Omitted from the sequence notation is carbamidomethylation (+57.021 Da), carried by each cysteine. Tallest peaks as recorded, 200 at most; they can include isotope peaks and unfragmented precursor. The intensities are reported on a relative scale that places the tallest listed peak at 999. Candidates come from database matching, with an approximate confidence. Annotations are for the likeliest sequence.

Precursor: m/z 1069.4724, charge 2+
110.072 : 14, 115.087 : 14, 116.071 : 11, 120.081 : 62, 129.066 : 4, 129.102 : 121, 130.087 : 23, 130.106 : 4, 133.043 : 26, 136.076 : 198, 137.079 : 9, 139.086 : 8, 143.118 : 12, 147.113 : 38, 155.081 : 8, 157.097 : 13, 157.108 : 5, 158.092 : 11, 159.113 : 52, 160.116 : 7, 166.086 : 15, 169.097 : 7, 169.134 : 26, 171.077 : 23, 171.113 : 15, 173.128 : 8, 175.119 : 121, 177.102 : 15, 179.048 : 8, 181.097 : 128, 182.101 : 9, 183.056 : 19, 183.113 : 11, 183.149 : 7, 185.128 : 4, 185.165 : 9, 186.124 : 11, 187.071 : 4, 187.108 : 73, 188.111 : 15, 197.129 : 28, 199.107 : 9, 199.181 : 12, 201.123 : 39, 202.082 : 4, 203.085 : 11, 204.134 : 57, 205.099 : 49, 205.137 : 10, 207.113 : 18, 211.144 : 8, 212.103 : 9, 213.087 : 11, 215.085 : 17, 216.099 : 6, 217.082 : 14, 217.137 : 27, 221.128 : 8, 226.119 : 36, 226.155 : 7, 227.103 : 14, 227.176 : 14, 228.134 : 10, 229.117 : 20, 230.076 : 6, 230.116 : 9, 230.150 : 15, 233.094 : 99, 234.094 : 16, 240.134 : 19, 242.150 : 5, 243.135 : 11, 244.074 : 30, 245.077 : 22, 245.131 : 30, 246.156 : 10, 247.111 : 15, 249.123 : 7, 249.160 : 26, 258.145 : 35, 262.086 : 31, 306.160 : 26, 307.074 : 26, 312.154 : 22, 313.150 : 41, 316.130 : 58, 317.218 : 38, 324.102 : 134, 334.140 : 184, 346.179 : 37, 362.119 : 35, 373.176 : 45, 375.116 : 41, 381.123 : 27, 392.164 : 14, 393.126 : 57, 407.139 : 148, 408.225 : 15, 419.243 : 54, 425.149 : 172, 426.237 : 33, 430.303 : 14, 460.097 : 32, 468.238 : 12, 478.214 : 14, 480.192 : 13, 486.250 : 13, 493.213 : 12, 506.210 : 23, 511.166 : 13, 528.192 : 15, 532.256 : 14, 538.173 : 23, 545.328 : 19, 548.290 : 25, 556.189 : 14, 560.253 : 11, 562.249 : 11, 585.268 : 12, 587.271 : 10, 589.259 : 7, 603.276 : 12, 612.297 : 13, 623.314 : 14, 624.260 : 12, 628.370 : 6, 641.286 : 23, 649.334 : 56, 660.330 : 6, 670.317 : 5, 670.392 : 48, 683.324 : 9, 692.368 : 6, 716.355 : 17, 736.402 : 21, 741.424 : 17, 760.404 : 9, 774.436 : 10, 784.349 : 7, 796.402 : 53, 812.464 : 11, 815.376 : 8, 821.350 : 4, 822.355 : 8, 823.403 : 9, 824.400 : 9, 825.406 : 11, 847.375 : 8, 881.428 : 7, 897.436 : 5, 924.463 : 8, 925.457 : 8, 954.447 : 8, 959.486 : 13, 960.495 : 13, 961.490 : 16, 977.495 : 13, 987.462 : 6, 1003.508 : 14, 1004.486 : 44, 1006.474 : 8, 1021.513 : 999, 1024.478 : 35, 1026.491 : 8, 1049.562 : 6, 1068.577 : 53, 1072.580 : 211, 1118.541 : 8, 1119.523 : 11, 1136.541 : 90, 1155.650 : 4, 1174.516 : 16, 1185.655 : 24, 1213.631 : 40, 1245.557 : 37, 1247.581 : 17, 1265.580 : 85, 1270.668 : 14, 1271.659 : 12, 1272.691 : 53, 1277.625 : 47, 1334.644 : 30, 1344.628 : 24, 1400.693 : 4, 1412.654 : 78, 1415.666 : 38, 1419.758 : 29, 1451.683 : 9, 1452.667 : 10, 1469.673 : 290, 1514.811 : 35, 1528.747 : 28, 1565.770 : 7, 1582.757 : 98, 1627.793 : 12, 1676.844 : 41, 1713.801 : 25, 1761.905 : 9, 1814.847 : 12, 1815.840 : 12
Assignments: 120.081 immonium F | 133.043 immonium C(cam) | 136.076 immonium Y | 137.079 immonium Y isotope | 143.118 int. LG-CO | 157.108 y1-H2O | 158.092 y1-NH3 | 171.113 int. LG | 175.119 y1 | 177.102 int. GF-CO | 205.099 int. GF | 213.087 int. DP | 215.085 int. TM-H2O | 217.082 int. ED-CO | 217.137 int. ML-CO | 221.128 int. FT-CO | 226.119 int. PQ | 233.094 int. TM | 234.094 int. CT-CO | 243.135 int. EL | 244.074 int. CT-H2O | 245.077 int. ED | 245.131 int. ML | 249.123 int. FT | 262.086 int. CT | 306.160 y2 | 316.130 int. GFE-H2O | 324.102 b2 | 334.140 int. GFE | 346.179 int. TML | 375.116 int. CTM-H2O | 393.126 int. CTM | 407.139 b3-H2O | 419.243 y3 | 425.149 b3 | 506.210 int. CTML | 528.192 a4 | 548.290 y4 | 556.189 b4 | 603.276 int. PQFTE | 649.334 y5 | 716.355 int. PQFTEL | 796.402 y6 | 924.463 y7 | 925.457 y7 isotope | 1003.508 y8-H2O | 1004.486 y8-NH3 | 1021.513 y8 | 1118.541 y9-H2O | 1119.523 y9-NH3 | 1136.541 y9 | 1247.581 y10-H2O | 1265.580 y10 | 1412.654 y11 | 1469.673 y12 | 1582.757 y13 | 1713.801 y14 | 1814.847 y15 | 1815.840 y15 isotope
Top candidate: YCTMLGFEDPQFTELMR [0.99]
Mods: only the fixed ones
Mass error: -0.8 ppm
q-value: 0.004
Source protein: Citrate synthase (LOC118262833, A0A2H1VNY9)
Protein positions: 242-258
Measured neutral mass: 2136.930 Da
Specificity: one end was not made by the enzyme

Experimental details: Organisms in this study: Spodoptera frugiperda and Trichoplusia ni. Conditions of this sample: strain: Sf21; material: cells; extract: tryptic peptides, high pH reversed-phase prefractionated; method: MaxQuant Andromeda peak list, HCD FTMS. Enzyme used for proteolysis: trypsin. Charge deconvolution was applied to those fragments whose charge was readable.